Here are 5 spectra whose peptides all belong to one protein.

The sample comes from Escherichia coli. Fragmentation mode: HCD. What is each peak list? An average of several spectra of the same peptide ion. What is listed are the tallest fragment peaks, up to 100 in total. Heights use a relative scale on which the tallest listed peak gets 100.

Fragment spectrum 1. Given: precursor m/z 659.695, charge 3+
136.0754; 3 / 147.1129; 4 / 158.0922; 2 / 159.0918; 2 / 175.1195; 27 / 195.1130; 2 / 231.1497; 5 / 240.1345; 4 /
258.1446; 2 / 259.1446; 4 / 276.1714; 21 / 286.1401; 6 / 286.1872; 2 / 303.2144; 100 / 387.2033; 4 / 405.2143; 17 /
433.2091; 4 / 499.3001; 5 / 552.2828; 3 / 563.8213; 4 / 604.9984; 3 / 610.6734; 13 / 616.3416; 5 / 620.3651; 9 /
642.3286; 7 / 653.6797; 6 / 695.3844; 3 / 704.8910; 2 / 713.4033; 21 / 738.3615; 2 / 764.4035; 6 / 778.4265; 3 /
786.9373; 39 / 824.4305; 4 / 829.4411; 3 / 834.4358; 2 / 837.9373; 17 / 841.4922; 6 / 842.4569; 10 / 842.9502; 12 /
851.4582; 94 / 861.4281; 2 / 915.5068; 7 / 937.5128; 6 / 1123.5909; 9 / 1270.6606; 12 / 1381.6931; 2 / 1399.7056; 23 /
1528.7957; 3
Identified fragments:
ion	m/z
y1 +R	175.1195
y2 +K	303.2144
y5 +PTD	616.3416
y7 +PK	841.4922
y8++ +R	499.3001
y9++ +E	563.8213
y10++ +I	620.3651
y11++ +W	713.4033
y12++ +F	786.9373
y14++ +KE	915.5068
y14+++	610.6734
b2 +FK	276.1714
b3 +E	405.2143
b4 +F	552.2828
b5 +W	738.3615
b13++	837.9373
y1-NH3	158.0922
y2-NH3	286.1872
y11-NH3++	704.8910
y12-NH3++	778.4265
y13-H2O++	842.4569
y13-NH3++	842.9502
b2-NH3	259.1446
b3-H2O	387.2033
internal KE-H2O	240.1345
internal KE	258.1446
immonium W	159.0918
Leading candidate: FKEFWIERPKPTDKR
Match probability: 99%
Next best: none

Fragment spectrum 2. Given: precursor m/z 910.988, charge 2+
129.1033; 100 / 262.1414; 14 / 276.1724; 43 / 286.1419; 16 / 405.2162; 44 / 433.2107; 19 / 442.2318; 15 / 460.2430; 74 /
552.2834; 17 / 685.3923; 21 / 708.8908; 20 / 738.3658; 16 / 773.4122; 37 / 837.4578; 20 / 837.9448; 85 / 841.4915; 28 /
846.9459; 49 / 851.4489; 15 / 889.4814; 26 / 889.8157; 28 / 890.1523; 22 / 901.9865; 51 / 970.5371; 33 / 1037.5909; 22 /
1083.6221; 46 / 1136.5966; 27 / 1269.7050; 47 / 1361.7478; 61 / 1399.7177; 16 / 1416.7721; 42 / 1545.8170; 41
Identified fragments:
ion	m/z
y2 +DK	262.1414
y4 +PT	460.2430
y6 +PK	685.3923
y7 +R	841.4915
y8 +E	970.5371
y9 +I	1083.6221
y10 +W	1269.7050
y11 +F	1416.7721
y11++	708.8908
y12 +E	1545.8170
y12++	773.4122
y13++ +K	837.4578
b2 +FK	276.1724
b3 +E	405.2162
b4 +F	552.2834
b5 +W	738.3658
b6 +I	851.4489
b8 +ER	1136.5966
b10 +PK	1361.7478
b13++ +PTD	837.9448
y1-H2O	129.1033
y4-H2O	442.2318
parent-H2O++	901.9865
Leading candidate: FKEFWIERPKPTDK
Match probability: 99%
Next best: none

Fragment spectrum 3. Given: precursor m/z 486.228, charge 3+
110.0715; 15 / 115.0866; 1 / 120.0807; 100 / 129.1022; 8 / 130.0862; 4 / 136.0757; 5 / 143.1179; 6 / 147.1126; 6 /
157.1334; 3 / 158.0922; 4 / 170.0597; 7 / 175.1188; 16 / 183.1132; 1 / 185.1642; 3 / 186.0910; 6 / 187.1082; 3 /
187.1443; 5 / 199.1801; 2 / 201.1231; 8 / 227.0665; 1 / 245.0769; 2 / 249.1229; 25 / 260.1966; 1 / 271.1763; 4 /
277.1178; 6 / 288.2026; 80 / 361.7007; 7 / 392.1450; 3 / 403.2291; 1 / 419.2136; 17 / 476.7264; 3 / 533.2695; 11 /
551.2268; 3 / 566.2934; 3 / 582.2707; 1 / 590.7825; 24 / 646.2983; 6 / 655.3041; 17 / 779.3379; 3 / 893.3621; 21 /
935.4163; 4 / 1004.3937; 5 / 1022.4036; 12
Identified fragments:
ion	m/z
y1 +R	175.1188
y2 +L	288.2026
y3 +D	403.2291
y4 +Y	566.2934
y5++ +R	361.7007
y6++ +D	419.2136
y7++ +D	476.7264
y8++ +L	533.2695
y9++ +D	590.7825
y10++ +E	655.3041
b2 +FE	277.1178
b3 +D	392.1450
y1-NH3	158.0922
y2-NH3	271.1763
y7-NH3	935.4163
y9-NH3++	582.2707
y10-H2O++	646.2983
a2	249.1229
internal ED-H2O	227.0665
internal ED	245.0769
immonium F	120.0807
immonium Y	136.0757
Leading candidate: FEDLDDRYDLR
Match probability: 99%
Next best: none

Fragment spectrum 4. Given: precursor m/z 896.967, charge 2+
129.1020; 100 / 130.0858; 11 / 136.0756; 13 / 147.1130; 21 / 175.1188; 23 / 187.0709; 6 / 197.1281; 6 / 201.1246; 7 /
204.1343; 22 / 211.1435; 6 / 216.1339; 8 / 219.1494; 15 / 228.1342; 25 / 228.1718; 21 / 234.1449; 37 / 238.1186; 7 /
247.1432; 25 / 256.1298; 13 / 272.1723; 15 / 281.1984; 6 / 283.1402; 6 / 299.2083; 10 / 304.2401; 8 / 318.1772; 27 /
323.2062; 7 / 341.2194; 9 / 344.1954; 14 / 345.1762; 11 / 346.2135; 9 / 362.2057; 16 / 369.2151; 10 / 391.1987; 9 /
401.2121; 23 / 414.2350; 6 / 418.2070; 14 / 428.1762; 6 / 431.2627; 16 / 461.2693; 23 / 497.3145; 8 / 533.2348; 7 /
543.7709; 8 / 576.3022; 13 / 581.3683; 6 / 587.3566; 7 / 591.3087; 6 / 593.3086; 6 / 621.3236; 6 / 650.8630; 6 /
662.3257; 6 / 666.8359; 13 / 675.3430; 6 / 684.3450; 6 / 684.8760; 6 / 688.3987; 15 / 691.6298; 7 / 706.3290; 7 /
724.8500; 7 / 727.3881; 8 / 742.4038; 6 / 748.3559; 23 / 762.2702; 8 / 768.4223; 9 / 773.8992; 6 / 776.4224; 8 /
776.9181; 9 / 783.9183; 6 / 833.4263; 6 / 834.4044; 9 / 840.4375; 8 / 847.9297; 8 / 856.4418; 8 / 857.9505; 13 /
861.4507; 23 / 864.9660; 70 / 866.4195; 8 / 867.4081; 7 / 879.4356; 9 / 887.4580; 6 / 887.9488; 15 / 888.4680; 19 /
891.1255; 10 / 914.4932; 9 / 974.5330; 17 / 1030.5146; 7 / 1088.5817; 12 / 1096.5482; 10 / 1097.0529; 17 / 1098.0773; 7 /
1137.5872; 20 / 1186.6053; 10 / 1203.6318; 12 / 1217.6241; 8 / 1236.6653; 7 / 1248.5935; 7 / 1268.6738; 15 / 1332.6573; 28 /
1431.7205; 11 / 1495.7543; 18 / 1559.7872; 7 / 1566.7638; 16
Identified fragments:
ion	m/z
y1 +K	147.1130
y2 +S	234.1449
y3 +Q	362.2057
y4 +V	461.2693
y5 +D	576.3022
y11	1203.6318
y14++ +VM(+15.99)P	773.8992
b2 +FV	247.1432
b3 +V	346.2135
b11	1217.6241
b12 +D	1332.6573
b12++	666.8359
b13 +V	1431.7205
b14 +Q	1559.7872
y1-H2O	129.1020
y1-NH3	130.0858
y2-H2O	216.1339
y3-H2O	344.1954
y3-NH3	345.1762
y11-NH3	1186.6053
y11-H2O++	593.3086
b12-CH4SO	1268.6738
a2	219.1494
parent-CH4SO++	864.9660
parent-H2O++	887.9488
parent-NH3++	888.4680
Leading candidate: FVVM(+15.99)PGRDTVVDVQSK
Match probability: 99%
Next best: none

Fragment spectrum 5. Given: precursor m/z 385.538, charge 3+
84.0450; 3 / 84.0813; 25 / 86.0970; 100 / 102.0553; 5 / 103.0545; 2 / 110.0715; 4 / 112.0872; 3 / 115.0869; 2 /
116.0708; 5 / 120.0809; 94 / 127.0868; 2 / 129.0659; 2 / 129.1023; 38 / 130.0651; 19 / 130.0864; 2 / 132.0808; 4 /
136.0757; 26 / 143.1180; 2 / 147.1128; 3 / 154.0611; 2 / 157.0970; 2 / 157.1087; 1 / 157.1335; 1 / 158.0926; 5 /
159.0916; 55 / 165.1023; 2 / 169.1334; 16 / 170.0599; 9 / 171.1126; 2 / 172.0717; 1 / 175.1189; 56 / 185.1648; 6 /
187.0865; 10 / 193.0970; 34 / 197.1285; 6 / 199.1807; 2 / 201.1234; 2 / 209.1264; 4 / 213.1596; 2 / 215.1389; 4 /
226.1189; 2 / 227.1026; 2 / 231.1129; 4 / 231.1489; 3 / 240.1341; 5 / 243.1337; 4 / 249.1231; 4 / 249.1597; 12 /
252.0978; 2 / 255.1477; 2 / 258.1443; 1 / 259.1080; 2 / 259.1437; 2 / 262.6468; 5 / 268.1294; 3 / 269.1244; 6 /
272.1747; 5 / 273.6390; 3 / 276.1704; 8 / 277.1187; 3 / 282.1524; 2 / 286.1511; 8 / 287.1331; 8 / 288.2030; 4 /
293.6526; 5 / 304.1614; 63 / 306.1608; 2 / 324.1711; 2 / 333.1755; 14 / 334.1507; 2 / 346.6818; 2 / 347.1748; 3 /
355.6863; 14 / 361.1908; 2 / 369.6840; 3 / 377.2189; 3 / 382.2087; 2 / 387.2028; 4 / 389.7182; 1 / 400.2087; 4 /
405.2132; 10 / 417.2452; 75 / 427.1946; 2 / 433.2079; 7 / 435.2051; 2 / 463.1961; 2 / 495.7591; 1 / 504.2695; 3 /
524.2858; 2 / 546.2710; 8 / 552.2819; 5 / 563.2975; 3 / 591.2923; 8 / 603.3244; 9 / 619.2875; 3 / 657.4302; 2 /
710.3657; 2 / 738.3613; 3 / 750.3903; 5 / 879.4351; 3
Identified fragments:
ion	m/z
y1 +R	175.1189
y2 +E	304.1614
y3 +I	417.2452
y3++	209.1264
y4 +W	603.3244
y5 +F	750.3903
y6 +E	879.4351
y7++ +K	504.2695
b2 +FK	276.1704
b3 +E	405.2132
b4 +F	552.2819
b5 +W	738.3613
b5++	369.6840
y1-H2O	157.1087
y1-NH3	158.0926
y2-H2O	286.1511
y2-NH3	287.1331
y4-NH3++	293.6526
y7-NH3++	495.7591
b2-NH3	259.1437
b3-H2O	387.2028
b4-NH3++	268.1294
a3	377.2189
a4	524.2858
a5	710.3657
internal IE-CO	215.1389
internal KE-H2O	240.1341
internal IE	243.1337
internal EF-CO	249.1231
internal KE	258.1443
internal EF-H2O	259.1080
internal EF	277.1187
internal FW-CO	306.1608
internal FW	334.1507
internal EFW	463.1961
internal KEFW	591.2923
immonium E-H2O	84.0450
immonium K-NH3	84.0813
immonium L/I	86.0970
immonium E	102.0553
immonium R-NH3	112.0872
immonium F	120.0809
immonium W	159.0916
Leading candidate: FKEFWIER
Match probability: 99%
Next best: none

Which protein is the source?
Glucans biosynthesis protein G (mdoG, P33136).

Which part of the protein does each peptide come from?
FKEFWIER (188-195), FKEFWIERPKPTDK (188-201), FKEFWIERPKPTDKR (188-202), FVVMPGRDTVVDVQSK (220-235), FEDLDDRYDLR (322-332).

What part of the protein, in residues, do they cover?
Covered residues: 42/511 (8%).